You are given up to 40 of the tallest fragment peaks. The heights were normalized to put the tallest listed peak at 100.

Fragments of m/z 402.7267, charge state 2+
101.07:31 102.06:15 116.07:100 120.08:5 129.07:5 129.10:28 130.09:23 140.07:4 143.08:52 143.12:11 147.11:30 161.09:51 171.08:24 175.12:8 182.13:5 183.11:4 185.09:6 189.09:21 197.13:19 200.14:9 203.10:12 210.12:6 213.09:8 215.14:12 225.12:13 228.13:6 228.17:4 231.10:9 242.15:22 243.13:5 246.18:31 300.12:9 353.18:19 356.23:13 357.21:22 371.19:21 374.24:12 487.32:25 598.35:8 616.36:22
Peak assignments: 147.11 is y1 +K, 246.18 is y2 +V, 374.24 is y3 +Q, 487.32 is y4 +I, 616.36 is y5 +E, 189.09 is b2 +ST, 129.10 is y1-H2O, 130.09 is y1-NH3, 228.17 is y2-H2O, 356.23 is y3-H2O, 357.21 is y3-NH3, 598.35 is y5-H2O, 171.08 is b2-H2O, 300.12 is b3-H2O, 161.09 is a2, 353.18 is int EIQ-H2O, 371.19 is int EIQ, 101.07 is imm(Q), 102.06 is imm(E)
Best hit: STEIQVK 99%
Molecular formula: C34H61N9O13 | Theoretical neutral mass: 803.4389 Da | Error: -0.0 ppm | Matched intensity: 56% | Bonds covered: 5 of 6 | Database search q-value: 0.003 | Protein match: Uromodulin (Umod, P27590) | Taxon: Rattus norvegicus | Observed mass: 803.439 Da | Specificity: one end was not made by the enzyme | Stretches of unproven order: S1-T2

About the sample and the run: The specimen is from Rattus norvegicus. Experimental condition: method: nanoLC-MS/MS, data-dependent acquisition, label-free. The peptides result from digestion with trypsin.